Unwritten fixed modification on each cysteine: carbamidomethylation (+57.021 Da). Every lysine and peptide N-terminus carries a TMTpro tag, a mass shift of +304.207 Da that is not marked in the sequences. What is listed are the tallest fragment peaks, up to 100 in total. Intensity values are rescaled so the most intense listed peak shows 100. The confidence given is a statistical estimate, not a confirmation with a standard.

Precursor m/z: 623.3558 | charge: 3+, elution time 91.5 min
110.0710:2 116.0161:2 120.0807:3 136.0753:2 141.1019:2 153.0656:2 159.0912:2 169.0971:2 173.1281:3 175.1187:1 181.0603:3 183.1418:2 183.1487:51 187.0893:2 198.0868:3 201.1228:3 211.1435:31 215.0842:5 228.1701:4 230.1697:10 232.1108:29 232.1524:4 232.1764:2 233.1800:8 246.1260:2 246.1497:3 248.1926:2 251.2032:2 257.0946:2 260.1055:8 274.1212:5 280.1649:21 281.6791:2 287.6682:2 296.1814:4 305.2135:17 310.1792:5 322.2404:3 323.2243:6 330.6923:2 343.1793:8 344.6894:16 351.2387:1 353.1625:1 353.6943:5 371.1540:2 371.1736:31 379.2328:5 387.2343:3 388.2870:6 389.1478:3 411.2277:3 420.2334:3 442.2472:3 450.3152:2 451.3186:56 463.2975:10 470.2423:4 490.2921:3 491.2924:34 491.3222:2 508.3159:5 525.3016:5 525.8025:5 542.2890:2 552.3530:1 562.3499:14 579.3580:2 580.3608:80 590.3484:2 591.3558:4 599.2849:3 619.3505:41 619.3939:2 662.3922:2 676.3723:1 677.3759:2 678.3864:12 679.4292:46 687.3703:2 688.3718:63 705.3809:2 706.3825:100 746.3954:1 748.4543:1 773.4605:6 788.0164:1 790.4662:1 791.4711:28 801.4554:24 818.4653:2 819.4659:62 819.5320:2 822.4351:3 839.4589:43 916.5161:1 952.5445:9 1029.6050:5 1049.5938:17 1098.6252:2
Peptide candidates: {"WQSIPLCVEK": "confident, 99%"}
Calculated monoisotopic mass: 1867.0523 Da; Mass error: -3.6 ppm; Explained intensity: 80%; Bond coverage: 9 of 9; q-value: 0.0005; Taxon: Homo sapiens; Observed mass: 1867.046 Da; Stretches of unproven order: none
Peak assignments: 159.0912 is immonium W; 173.1281 is int. SI-CO; 183.1487 is int. IP-CO; 201.1228 is int. SI; 211.1435 is int. IP; 232.1108 is int. CV-CO; 246.1260 is int. LC-CO; 260.1055 is int. CV; 274.1212 is int. LC; 281.6791 is y2-H2O++; 305.2135 is whole tag; 371.1736 is int. PLC; 389.1478 is int. CVE; 411.2277 is y4-H2O++; 420.2334 is y4++; 451.3186 is y1; 463.2975 is a1; 470.2423 is int. PLCV; 491.2924 is b1; 525.3016 is y6++; 525.8025 is y6++ isotope; 562.3499 is y2-H2O; 580.3608 is y2; 591.3558 is a2; 599.2849 is int. PLCVE; 619.3505 is b2; 678.3864 is a3; 679.4292 is y3; 688.3718 is b3-H2O; 706.3825 is b3; 791.4711 is a4; 801.4554 is b4-H2O; 819.4659 is b4; 822.4351 is y4-NH3; 839.4589 is y4; 916.5161 is b5; 952.5445 is y5; 1029.6050 is b6; 1049.5938 is y6

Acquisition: This sample is of Homo sapiens origin. Digested with trypsin. Which instrument and fragmentation? Orbitrap Exploris 480 and HCD.